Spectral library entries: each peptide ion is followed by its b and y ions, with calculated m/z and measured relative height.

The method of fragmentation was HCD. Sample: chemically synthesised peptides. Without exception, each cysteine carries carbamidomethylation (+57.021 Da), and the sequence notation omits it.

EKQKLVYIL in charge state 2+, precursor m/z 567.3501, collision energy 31
132.102	45	y1
245.186	62	y2
386.203	17	b3
445.261	20	b7^2
514.298	14	b4
627.382	17	b5
726.451	28	b6
889.514	100	b7
1002.598	28	b8

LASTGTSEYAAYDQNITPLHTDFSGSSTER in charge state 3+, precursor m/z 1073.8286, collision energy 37
175.119	56	y1
185.128	45	b2
272.160	27	b3
612.268	24	y11^2
636.295	14	y6
717.336	22	y13^2
723.327	25	y7
767.860	13	y14^2
870.395	100	y8
881.424	15	y16^2
985.422	36	y9
1086.470	79	y10
1223.529	46	y11
1336.613	16	y12
1433.666	97	y13
1534.713	28	y14
1647.797	9	y15

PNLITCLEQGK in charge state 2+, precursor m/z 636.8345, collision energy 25
147.113	2	y1
204.134	10	y2
212.103	53	b2
325.187	70	b3
332.193	10	y3
438.271	30	b4
461.235	8	y4
531.287	1	y9^2
539.319	7	b5
574.320	6	y5
588.308	2	y10^2
699.349	3	b6
734.350	23	y6
812.433	4	b7
835.398	100	y7
941.476	5	b8
948.482	52	y8
1061.566	39	y9
1069.535	5	b9
1126.556	1	b10
1175.609	15	y10

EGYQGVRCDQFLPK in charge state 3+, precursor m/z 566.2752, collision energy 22
147.113	1	y1
187.071	1	b2
244.166	13	y2
357.250	2	y3
504.318	2	y4
532.271	23	y8^2
581.805	9	y9^2
610.316	100	y10^2
632.377	2	y5
674.346	17	y11^2
747.404	1	y6
755.877	5	y12^2
784.388	3	y13^2
907.434	2	y7

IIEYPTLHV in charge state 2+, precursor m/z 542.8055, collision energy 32
118.086	4	y1
227.175	69	b2
255.145	92	y2
283.668	9	y5^2
356.218	21	b3
365.200	4	y6^2
368.229	17	y3
469.277	7	y4
566.330	100	y5
729.393	51	y6
858.436	72	y7
971.520	19	y8

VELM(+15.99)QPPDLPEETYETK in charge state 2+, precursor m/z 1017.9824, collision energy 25
229.118	5	b2
248.160	3	y2
342.202	7	b3
377.203	2	y3
489.238	13	b4
540.266	3	y4
617.296	27	b5
641.314	2	y5
709.838	20	y12^2
714.349	3	b6
770.357	2	y6
773.867	2	y13^2
847.385	6	y14^2
903.927	8	y15^2
996.452	20	y8
1039.513	7	b9
1109.536	7	y9
1224.563	3	y10
1321.616	15	y11
1418.669	100	y12
1546.727	5	y13